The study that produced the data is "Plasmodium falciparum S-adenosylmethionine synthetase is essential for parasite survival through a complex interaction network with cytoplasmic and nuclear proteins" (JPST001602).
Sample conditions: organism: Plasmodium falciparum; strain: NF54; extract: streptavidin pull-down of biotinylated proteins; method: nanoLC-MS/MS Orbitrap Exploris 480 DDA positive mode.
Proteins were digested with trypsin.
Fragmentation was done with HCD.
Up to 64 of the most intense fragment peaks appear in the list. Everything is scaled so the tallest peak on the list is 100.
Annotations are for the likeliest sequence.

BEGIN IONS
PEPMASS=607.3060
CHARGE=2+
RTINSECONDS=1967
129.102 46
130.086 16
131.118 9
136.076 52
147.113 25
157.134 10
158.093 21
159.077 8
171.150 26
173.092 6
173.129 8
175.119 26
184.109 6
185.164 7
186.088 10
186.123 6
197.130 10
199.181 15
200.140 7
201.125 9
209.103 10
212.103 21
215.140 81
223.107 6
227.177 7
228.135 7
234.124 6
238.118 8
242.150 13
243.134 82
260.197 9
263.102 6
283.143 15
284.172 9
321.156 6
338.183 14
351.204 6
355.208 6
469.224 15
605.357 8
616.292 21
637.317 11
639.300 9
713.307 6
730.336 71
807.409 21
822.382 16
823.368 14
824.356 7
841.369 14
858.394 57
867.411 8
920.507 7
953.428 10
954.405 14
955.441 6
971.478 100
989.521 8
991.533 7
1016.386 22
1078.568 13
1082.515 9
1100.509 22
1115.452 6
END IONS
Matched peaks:
* 175.119 = y1
* 338.183 = y2
* 469.224 = y3
* 616.292 = y4
* 730.336 = y5
* 858.394 = y6
* 971.478 = y7
* 243.134 = b2
* 158.093 = y1-17
* 321.156 = y2-17
* 713.307 = y5-17
* 841.369 = y6-17
* 1082.515 = y8-18
* 215.140 = a2
* 242.150 = internal LQ
* 136.076 = immonium Y
Peptide: LELQNFMYR [99%]
PTMs: none | Chemical formula: C55H84N14O15S | Calculated monoisotopic mass: 1212.5961 Da | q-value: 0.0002